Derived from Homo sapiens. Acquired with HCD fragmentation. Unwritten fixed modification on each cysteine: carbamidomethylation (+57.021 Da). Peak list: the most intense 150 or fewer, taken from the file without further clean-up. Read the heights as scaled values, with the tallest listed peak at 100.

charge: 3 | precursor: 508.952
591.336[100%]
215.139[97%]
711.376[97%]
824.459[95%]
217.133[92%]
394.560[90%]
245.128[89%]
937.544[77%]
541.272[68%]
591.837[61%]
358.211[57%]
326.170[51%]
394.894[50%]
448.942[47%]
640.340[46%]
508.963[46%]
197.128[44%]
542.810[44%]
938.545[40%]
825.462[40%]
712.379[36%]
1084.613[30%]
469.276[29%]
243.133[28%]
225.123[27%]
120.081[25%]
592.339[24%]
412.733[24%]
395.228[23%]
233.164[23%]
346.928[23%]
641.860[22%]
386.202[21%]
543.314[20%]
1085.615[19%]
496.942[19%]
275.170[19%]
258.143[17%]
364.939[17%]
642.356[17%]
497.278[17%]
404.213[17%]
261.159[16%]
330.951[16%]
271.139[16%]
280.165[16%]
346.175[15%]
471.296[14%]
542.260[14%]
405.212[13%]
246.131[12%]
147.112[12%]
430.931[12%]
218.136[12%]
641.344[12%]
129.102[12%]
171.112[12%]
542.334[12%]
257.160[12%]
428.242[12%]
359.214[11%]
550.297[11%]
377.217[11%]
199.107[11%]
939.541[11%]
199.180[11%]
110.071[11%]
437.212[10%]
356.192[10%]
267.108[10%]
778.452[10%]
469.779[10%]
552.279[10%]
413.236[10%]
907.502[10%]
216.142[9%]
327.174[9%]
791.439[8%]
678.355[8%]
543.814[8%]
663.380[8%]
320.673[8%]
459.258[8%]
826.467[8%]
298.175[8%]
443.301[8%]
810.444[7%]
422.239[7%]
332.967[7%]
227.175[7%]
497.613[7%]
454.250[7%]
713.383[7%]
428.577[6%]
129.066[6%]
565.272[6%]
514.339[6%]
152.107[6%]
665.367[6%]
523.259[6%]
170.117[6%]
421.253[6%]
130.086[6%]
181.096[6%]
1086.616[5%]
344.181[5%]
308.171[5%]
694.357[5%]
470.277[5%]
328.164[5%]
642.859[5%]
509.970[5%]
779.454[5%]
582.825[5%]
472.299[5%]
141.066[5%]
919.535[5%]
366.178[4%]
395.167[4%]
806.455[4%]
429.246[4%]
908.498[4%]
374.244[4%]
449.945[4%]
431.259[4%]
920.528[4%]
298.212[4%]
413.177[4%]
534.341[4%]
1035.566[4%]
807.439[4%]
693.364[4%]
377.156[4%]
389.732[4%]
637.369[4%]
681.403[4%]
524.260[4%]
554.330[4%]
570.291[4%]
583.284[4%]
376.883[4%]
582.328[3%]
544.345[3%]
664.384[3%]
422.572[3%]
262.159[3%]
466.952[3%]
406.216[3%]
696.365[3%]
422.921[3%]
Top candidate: ELTPFLLAVHEQK [99%]
Mods: none; Molecular formula: C71H113N17O20; Cleavages seen: 11 of 12; Protein: Putative ankyrin repeat domain-containing protein 26-like protein (ANKRD26P1, Q6NSI1); Location: 182-194; Organism: Homo sapiens; Measured neutral mass: 1523.834 Da
Peak labels: 110.071 = immonium H, 120.081 = immonium F, 129.102 = y1-H2O, 130.086 = y1-NH3, 147.112 = y1, 171.112 = internal AV, 181.096 = internal TP-H2O, 199.107 = internal TP, 199.180 = internal LL-CO, 215.139 = a2, 216.142 = a2 isotope, 217.133 = internal PF-CO, 218.136 = internal PF-CO isotope, 225.123 = b2-H2O, 227.175 = internal LL, 233.164 = internal FL-CO, 243.133 = b2, 245.128 = internal PF, 246.131 = internal PF isotope, 257.160 = y2-H2O, 258.143 = y2-NH3, 261.159 = internal FL, 262.159 = internal FL isotope, 267.108 = internal HE, 271.139 = y4++, 275.170 = y2, 298.212 = internal LLA, 308.171 = internal AVH, 320.673 = y5++, 326.170 = b3-H2O, 327.174 = b3-H2O isotope, 328.164 = internal TPF-H2O, 344.181 = b3, 346.175 = internal TPF, 356.192 = y6++, 358.211 = internal PFL, 359.214 = internal PFL isotope, 366.178 = internal VHE, 374.244 = internal FLL, 377.156 = internal HEQ-H2O, 386.202 = y3-H2O, 394.560 = y10+++, 394.894 = y10+++ isotope, 395.167 = internal HEQ, 395.228 = y10+++ 2nd isotope, 404.213 = y3, 412.733 = y7++, 413.236 = y7++ isotope, 421.253 = internal LAVH, 428.242 = y11+++, 428.577 = y11+++ isotope, 437.212 = internal AVHE, 459.258 = internal LTPF, 469.276 = y8++, 469.779 = y8++ isotope, 470.277 = y8++ 2nd isotope, 471.296 = internal PFLL, 472.299 = internal PFLL isotope, 523.259 = y4-H2O, 524.260 = y4-H2O isotope, 541.272 = y4, 542.334 = internal PFLLA, 542.810 = y9++, 543.314 = y9++ isotope, 543.814 = y9++ 2nd isotope, 570.291 = b5-H2O, 582.328 = y10-H2O++, 582.825 = y10-NH3++, 591.336 = y10++, 591.837 = y10++ isotope, 592.339 = y10++ 2nd isotope, 640.340 = y5, 641.344 = y5 isotope, 641.860 = y11++, 642.356 = y11++ isotope, 642.859 = y11++ 2nd isotope, 693.364 = y6-H2O, 694.357 = y6-NH3, 711.376 = y6, 712.379 = y6 isotope, 713.383 = y6 2nd isotope, 806.455 = y7-H2O, 807.439 = y7-NH3, 824.459 = y7, 825.462 = y7 isotope, 826.467 = y7 2nd isotope, 919.535 = y8-H2O, 937.544 = y8, 938.545 = y8 isotope, 939.541 = y8 2nd isotope, 1084.613 = y9, 1085.615 = y9 isotope, 1086.616 = y9 2nd isotope